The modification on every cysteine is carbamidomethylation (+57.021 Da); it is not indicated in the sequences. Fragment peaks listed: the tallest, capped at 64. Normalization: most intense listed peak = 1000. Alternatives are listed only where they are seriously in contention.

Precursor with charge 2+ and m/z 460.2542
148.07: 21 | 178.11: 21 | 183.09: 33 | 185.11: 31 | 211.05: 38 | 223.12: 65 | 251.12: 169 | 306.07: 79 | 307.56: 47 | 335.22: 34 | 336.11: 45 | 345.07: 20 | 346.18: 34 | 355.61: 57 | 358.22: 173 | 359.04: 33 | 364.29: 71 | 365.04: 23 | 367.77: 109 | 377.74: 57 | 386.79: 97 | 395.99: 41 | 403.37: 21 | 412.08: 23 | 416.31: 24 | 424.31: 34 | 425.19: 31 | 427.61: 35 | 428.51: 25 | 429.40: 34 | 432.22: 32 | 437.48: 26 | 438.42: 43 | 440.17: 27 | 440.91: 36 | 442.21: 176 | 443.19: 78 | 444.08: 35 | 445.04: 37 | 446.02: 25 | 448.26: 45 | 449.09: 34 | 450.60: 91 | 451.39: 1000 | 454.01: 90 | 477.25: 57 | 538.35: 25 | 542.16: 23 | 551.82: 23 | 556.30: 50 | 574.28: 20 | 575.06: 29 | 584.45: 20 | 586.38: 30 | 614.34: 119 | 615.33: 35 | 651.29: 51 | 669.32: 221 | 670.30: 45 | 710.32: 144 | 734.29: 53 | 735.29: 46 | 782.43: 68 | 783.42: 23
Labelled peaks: 148.07 (y1); 306.07 (y3); 556.30 (y5); 669.32 (y6); 782.43 (y7); 251.12 (b2); 364.29 (b3); 477.25 (b4); 614.34 (b5); 358.22 (b6(2+)); 386.79 (b7(2+)); 651.29 (y6-H2O); 346.18 (b3-H2O); 223.12 (a2); 336.11 (a3); 586.38 (a5); 451.39 (precursor-H2O(2+)); 615.33 (b5 isotope); 670.30 (y6 isotope); 783.42 (y7 isotope)
Likeliest peptide: HLIIHTGE, probability 60%; HLLIHTGE, probability 15%; HIIIHTGE, probability 15%; HILIHTGE, probability 5%
The sequence fits with Ile and with Leu.
Measured neutral mass: 918.494 Da

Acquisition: Recorded for this sample: run type: standard; material: synthetic tryptic peptide pool. Fragmentation: CID; instrument: Orbitrap Fusion ETD. Fragment m/z values are accurate only to about 0.5. These are synthetic peptides, not a digest.